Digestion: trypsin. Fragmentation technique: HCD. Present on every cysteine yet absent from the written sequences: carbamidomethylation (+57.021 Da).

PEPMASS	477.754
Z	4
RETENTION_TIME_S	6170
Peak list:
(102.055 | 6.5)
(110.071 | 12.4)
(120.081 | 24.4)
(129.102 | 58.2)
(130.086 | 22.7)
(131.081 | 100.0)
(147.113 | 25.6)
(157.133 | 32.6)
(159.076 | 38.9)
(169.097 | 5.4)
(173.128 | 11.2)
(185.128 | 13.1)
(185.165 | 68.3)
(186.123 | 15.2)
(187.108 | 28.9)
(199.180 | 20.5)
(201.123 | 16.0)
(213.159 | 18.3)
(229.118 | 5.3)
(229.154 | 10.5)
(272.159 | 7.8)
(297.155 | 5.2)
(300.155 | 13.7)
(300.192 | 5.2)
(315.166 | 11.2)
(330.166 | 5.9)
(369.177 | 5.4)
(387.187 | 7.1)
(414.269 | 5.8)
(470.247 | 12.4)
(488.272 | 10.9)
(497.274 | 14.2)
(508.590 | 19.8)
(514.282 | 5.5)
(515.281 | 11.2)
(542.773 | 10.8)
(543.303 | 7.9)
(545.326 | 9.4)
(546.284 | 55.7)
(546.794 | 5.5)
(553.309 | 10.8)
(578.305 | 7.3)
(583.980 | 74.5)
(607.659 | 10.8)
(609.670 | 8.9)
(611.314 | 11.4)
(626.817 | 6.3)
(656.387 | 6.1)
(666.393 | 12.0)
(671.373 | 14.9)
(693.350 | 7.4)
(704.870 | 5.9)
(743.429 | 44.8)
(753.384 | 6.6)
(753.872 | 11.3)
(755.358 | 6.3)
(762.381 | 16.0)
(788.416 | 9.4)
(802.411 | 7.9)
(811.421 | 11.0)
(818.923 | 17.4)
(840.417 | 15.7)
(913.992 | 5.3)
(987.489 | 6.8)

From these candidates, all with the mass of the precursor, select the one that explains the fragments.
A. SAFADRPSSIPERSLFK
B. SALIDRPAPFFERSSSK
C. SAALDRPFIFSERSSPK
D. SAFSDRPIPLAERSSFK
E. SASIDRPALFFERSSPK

It's B: SALIDRPAPFFERSSSK.

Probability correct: 99%
Peak assignments:
mz,ion
102.055,imm E
120.081,imm F
129.102,y1-H2O+
130.086,y1-NH3+
131.081,a2+
147.113,y1+
157.133,internal AL-CO
159.076,b2+
169.097,internal PA
185.128,internal AL
201.123,internal ID-CO
229.118,internal ID
272.159,b3+
470.247,y12+++
508.590,y13+++
542.773,y9++
546.284,y14+++
583.980,y15+++
607.659,y16+++
626.817,y11++
693.350,y6+
704.870,y12++
753.872,y13-NH3++
762.381,y13++
818.923,y14++
840.417,y7+
987.489,y8+